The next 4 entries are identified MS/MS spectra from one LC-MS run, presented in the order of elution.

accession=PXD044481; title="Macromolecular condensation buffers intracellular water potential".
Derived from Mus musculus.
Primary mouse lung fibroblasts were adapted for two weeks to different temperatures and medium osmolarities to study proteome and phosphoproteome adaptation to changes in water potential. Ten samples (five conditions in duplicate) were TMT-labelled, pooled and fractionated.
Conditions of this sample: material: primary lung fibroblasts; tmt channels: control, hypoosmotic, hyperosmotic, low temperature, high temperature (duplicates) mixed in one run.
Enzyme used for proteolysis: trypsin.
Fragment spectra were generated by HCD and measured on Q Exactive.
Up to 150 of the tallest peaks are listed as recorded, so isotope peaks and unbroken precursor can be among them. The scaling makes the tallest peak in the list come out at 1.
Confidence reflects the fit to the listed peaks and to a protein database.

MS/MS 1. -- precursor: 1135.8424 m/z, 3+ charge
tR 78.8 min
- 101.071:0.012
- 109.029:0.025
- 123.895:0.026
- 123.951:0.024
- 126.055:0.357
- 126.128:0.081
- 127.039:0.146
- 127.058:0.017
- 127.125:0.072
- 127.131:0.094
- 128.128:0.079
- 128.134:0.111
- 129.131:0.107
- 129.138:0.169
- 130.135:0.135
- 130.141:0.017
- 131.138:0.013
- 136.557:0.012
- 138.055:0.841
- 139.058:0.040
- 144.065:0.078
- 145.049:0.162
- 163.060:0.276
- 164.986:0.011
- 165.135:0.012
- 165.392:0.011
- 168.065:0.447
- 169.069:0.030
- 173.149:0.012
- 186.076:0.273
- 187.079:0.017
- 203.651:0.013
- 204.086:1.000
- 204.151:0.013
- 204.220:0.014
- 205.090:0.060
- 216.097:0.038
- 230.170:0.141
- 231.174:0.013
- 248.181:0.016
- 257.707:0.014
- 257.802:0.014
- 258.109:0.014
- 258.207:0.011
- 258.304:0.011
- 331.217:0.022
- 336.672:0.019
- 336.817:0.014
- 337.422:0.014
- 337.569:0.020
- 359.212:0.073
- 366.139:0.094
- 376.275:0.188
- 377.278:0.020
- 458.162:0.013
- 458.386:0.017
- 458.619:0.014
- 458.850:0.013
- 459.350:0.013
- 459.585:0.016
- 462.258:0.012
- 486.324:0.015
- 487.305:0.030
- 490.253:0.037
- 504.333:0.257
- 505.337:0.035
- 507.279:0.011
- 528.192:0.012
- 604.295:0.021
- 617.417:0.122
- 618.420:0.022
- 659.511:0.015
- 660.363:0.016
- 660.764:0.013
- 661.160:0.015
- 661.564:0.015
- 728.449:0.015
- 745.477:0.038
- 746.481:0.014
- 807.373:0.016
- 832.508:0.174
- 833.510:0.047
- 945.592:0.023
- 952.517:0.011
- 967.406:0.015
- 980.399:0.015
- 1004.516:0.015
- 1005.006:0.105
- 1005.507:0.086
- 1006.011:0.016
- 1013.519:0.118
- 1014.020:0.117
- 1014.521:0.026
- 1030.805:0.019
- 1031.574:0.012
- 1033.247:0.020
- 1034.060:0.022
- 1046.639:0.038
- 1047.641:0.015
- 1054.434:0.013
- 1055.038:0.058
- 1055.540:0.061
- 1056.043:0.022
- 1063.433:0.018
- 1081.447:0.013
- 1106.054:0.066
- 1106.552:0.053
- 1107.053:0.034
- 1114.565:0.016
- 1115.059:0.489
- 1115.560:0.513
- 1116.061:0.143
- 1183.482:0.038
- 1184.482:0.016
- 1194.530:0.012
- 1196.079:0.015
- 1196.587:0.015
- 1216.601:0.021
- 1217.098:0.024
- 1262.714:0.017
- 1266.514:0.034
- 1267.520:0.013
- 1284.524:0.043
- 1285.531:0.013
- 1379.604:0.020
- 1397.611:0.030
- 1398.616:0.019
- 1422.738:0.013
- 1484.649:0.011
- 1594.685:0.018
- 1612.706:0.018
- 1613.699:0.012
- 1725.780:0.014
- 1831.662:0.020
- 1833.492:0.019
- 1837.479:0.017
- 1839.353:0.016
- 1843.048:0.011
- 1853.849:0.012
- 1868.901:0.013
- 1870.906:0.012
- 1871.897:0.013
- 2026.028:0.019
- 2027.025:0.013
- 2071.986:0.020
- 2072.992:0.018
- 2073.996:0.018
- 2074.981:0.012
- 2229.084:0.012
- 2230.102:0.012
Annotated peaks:
101.071 Imm-Q
126.128 reporter ion
127.125 reporter ion
127.131 reporter ion
128.128 reporter ion
128.134 reporter ion
129.131 reporter ion
129.138 reporter ion
130.135 reporter ion
130.141 reporter ion
131.138 reporter ion
138.055 ox HexNAc fragment
139.058 ox HexNAc fragment+i
144.065 ox HexNAc fragment
168.065 ox HexNAc-2H2O
169.069 ox HexNAc-2H2O+i
186.076 ox HexNAc-H2O
187.079 ox HexNAc-H2O+i
204.086 ox HexNAc
205.090 ox HexNAc+i
216.097 int(SQ)
230.170 cleaved tag
231.174 cleaved tag+i
331.217 a1
359.212 b1
366.139 ox HexHexNAc
376.275 y1
377.278 y1+i
462.258 a2
486.324 y2-H2O
487.305 y2-NH3
490.253 b2
504.333 y2
505.337 y2+i
528.192 ox Hex2HexNAc
604.295 b3
617.417 y3
618.420 y3+i
728.449 y4-NH3
745.477 y4
746.481 y4+i
832.508 y5
833.510 y5+i
945.592 y6
980.399 b6
1013.519 Y0(2+)
1014.020 Y0(2+)+i
1014.521 Y0(2+)+2i
1046.639 y7
1047.641 y7+i
1063.433 b7-H2O
1081.447 b7
1115.059 Y1(2+)
1115.560 Y1(2+)+i
1116.061 Y1(2+)+2i
1194.530 b8
1216.601 Y2(2+)
1217.098 Y2(2+)+i
1262.714 y9
1422.738 y10
2026.028 Y0
2027.025 Y0+i
Proposed peptides:
  (tmt)-EMN(HexNAc2Hex6)C(cam)SETISQIQK(tmt) picked at isotope +1, very likely

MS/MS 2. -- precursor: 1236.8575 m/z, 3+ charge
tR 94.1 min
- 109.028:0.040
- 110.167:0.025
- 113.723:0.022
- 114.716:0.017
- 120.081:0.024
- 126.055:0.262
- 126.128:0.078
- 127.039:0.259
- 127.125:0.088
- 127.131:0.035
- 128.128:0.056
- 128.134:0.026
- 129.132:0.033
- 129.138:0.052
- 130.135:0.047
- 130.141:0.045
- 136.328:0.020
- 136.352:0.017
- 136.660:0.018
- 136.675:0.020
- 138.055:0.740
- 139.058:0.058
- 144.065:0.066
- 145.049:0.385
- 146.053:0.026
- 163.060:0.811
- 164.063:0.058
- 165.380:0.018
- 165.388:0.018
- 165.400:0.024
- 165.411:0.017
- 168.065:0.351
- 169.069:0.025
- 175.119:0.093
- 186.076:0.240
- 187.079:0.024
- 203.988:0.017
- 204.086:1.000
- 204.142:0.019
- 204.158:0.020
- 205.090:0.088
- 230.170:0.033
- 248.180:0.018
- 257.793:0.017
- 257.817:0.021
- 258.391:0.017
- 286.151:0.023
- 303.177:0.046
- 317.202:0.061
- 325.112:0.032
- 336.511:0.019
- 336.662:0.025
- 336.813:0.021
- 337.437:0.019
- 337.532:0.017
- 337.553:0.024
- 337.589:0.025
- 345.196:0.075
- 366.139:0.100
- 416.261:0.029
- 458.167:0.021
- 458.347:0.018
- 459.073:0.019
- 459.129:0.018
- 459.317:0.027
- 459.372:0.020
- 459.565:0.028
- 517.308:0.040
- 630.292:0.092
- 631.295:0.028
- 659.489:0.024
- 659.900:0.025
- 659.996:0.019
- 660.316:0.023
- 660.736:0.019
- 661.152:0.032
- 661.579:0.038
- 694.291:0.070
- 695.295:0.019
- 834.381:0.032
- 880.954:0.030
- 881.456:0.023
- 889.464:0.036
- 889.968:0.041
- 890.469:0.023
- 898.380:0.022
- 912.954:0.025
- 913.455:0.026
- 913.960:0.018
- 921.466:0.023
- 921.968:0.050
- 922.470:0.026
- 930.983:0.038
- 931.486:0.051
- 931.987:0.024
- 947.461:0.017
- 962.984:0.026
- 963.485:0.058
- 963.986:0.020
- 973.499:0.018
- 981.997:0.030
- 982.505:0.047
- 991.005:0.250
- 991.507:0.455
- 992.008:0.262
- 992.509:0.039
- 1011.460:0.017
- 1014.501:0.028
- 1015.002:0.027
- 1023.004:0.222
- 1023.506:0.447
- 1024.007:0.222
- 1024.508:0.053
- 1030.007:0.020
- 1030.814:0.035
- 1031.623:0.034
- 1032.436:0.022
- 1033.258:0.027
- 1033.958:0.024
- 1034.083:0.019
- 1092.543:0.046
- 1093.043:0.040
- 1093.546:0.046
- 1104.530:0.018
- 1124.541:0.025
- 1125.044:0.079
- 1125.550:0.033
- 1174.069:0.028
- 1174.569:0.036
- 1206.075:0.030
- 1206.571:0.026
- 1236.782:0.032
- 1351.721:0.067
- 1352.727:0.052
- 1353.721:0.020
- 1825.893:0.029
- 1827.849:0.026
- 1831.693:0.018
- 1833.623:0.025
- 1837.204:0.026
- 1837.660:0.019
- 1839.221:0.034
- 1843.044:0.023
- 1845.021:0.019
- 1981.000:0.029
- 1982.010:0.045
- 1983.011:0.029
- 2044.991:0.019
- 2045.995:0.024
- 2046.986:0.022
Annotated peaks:
120.081 Imm-F
126.128 reporter ion
127.125 reporter ion
127.131 reporter ion
128.128 reporter ion
128.134 reporter ion
129.132 reporter ion
129.138 reporter ion
130.135 reporter ion
130.141 reporter ion
138.055 ox HexNAc fragment
139.058 ox HexNAc fragment+i
144.065 ox HexNAc fragment
168.065 ox HexNAc-2H2O
169.069 ox HexNAc-2H2O+i
175.119 y1
186.076 ox HexNAc-H2O
187.079 ox HexNAc-H2O+i
204.086 ox HexNAc
205.090 ox HexNAc+i
230.170 cleaved tag
286.151 y2-NH3
303.177 y2
317.202 a1
345.196 b1
366.139 ox HexHexNAc
416.261 y3
517.308 y4
630.292 b4-CH4SO
631.295 b4-CH4SO+i
694.291 b4
695.295 b4+i
834.381 b6-CH4SO
898.380 b6
921.466 Y0(2+)
921.968 Y0(2+)+i
922.470 Y0(2+)+2i
947.461 b7-CH4SO
1023.004 Y1(2+)
1023.506 Y1(2+)+i
1024.007 Y1(2+)+2i
1024.508 Y1(2+)+3i
1124.541 Y2(2+)
1125.044 Y2(2+)+i
1125.550 Y2(2+)+2i
2044.991 Y1
2045.995 Y1+i
2046.986 Y1+2i
Proposed peptides:
  (tmt)-DM(ox)SDGFISN(HexNAc2Hex9)LTIQR picked at isotope +2, very likely

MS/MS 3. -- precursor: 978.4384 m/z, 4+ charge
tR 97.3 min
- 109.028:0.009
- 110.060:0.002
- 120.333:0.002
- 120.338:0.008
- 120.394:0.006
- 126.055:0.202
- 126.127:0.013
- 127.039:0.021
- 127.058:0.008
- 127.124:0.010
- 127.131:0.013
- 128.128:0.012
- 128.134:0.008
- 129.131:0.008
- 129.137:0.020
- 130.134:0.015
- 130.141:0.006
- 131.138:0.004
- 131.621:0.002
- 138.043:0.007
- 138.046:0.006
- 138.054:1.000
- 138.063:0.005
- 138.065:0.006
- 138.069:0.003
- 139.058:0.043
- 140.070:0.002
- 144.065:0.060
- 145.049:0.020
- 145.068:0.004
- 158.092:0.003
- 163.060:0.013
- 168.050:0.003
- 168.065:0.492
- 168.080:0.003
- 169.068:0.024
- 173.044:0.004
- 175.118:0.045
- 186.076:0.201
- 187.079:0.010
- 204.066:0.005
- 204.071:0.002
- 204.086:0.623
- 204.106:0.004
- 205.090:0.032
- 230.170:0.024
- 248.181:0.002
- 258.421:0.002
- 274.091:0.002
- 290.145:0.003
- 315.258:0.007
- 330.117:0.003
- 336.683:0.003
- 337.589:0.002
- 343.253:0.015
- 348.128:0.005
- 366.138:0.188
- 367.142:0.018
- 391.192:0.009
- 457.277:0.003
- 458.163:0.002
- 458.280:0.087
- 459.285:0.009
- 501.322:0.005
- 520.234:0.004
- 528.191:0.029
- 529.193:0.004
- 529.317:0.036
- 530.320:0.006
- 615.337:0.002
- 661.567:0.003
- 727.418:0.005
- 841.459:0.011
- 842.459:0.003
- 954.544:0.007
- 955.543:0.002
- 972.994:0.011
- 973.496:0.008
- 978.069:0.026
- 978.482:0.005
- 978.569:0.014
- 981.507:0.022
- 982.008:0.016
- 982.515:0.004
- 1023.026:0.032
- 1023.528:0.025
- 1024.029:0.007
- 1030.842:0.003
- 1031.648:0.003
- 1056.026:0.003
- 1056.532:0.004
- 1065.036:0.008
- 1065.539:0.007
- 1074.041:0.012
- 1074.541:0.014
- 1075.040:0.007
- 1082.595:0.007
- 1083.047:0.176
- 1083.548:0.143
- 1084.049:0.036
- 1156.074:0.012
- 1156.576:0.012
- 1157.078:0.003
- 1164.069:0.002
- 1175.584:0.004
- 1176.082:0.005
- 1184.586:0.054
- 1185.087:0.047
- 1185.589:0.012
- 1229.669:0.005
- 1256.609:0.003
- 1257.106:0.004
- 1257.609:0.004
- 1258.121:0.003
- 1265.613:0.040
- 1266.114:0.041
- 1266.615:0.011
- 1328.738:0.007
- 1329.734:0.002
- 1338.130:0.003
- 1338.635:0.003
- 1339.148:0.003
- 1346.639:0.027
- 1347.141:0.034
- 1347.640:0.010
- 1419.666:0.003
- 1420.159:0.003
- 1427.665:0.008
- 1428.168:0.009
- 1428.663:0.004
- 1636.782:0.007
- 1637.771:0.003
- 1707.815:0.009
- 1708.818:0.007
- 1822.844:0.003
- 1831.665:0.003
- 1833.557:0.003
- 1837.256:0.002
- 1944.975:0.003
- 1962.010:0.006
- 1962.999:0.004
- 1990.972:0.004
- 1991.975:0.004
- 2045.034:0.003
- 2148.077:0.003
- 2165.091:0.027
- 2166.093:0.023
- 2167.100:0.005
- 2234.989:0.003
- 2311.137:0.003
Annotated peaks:
126.127 reporter ion
127.124 reporter ion
127.131 reporter ion
128.128 reporter ion
128.134 reporter ion
129.131 reporter ion
129.137 reporter ion
130.134 reporter ion
130.141 reporter ion
131.138 reporter ion
138.054 ox HexNAc fragment
144.065 ox HexNAc fragment
145.068 ox HexNAc fragment+i
168.065 ox HexNAc-2H2O
169.068 ox HexNAc-2H2O+i
175.118 y1
186.076 ox HexNAc-H2O
187.079 ox HexNAc-H2O+i
204.086 ox HexNAc
205.090 ox HexNAc+i
230.170 cleaved tag
343.253 b1
366.138 ox HexHexNAc
367.142 ox HexHexNAc+i
458.280 b2
459.285 b2+i
528.191 ox Hex2HexNAc
529.193 ox Hex2HexNAc+i
529.317 b3
530.320 b3+i
841.459 b6
842.459 b6+i
981.507 Y0(2+)
982.008 Y0(2+)+i
982.515 Y0(2+)+2i
1083.047 Y1(2+)
1083.548 Y1(2+)+i
1084.049 Y1(2+)+2i
1184.586 Y2(2+)
1185.087 Y2(2+)+i
1185.589 Y2(2+)+2i
1265.613 Y3(2+)
1266.114 Y3(2+)+i
1266.615 Y3(2+)+2i
1346.639 Y4(2+)
1347.141 Y4(2+)+i
1347.640 Y4(2+)+2i
2165.091 Y1
2166.093 Y1+i
2167.100 Y1+2i
Proposed peptides:
  (tmt)-LDAPTNLQFVNETDR with an N-glycan of about 1947 Da, composition not settled, taking the precursor as the M+2 isotope peak, very likely

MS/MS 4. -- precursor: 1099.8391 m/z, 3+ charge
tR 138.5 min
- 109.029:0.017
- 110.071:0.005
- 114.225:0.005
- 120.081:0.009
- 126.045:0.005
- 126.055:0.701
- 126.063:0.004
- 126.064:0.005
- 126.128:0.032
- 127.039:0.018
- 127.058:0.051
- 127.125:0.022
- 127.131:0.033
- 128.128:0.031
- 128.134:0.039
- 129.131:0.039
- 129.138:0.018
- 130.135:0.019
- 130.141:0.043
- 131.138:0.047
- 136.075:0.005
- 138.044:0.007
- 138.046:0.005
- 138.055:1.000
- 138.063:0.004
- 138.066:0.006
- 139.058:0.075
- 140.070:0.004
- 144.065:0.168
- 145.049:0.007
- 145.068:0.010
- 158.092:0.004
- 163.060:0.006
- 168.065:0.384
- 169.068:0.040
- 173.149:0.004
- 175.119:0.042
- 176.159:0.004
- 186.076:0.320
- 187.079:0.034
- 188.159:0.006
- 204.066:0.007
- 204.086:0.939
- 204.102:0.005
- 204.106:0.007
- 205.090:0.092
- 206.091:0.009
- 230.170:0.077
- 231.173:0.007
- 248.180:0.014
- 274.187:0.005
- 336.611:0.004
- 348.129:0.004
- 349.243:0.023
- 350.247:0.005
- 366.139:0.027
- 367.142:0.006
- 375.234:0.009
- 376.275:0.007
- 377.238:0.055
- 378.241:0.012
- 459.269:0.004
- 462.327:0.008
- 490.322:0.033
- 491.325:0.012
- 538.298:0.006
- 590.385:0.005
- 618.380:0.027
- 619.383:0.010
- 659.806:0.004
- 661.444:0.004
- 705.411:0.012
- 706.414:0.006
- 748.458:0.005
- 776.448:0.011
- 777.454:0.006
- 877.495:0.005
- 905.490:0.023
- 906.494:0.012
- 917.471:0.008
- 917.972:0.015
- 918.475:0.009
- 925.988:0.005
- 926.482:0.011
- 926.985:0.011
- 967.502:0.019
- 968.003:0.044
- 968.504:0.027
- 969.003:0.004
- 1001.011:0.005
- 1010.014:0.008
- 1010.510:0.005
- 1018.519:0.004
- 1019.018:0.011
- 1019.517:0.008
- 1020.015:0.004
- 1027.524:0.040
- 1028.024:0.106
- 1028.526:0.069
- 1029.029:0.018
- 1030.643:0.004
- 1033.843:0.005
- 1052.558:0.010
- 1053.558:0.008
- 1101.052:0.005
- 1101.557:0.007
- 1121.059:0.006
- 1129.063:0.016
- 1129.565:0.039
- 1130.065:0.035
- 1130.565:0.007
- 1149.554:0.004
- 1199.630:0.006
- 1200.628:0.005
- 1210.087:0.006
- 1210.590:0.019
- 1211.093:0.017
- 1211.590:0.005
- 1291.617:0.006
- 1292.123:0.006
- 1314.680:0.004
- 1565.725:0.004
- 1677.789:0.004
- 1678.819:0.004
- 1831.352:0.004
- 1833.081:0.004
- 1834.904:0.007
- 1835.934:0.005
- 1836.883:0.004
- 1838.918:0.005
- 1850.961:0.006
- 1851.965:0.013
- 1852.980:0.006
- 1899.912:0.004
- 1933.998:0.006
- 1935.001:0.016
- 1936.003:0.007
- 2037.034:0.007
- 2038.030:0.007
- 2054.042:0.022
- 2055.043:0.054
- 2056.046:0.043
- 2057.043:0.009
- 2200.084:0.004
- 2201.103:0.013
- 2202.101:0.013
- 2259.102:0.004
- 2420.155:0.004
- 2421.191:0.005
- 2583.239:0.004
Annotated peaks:
126.128 reporter ion
127.125 reporter ion
127.131 reporter ion
128.128 reporter ion
128.134 reporter ion
129.131 reporter ion
129.138 reporter ion
130.135 reporter ion
130.141 reporter ion
131.138 reporter ion
138.055 ox HexNAc fragment
139.058 ox HexNAc fragment+i
144.065 ox HexNAc fragment
145.068 ox HexNAc fragment+i
168.065 ox HexNAc-2H2O
169.068 ox HexNAc-2H2O+i
175.119 y1
186.076 ox HexNAc-H2O
187.079 ox HexNAc-H2O+i
204.086 ox HexNAc
205.090 ox HexNAc+i
206.091 ox HexNAc+2i
230.170 cleaved tag
231.173 cleaved tag+i
349.243 a1
350.247 a1+i
366.139 ox HexHexNAc
367.142 ox HexHexNAc+i
377.238 b1
378.241 b1+i
490.322 b2
491.325 b2+i
618.380 b3
619.383 b3+i
705.411 b4
706.414 b4+i
748.458 a5
776.448 b5
777.454 b5+i
877.495 a6
905.490 b6
906.494 b6+i
1027.524 Y1(2+)
1052.558 b7
1053.558 b7+i
1129.063 Y2(2+)
1129.565 Y2(2+)+i
1130.065 Y2(2+)+2i
1130.565 Y2(2+)+3i
2054.042 Y1
Proposed peptides:
  (tmt)-FLQSAEFFNYTVR with an N-glycan of about 1445 Da, composition not settled, taking the precursor as the M+2 isotope peak, very likely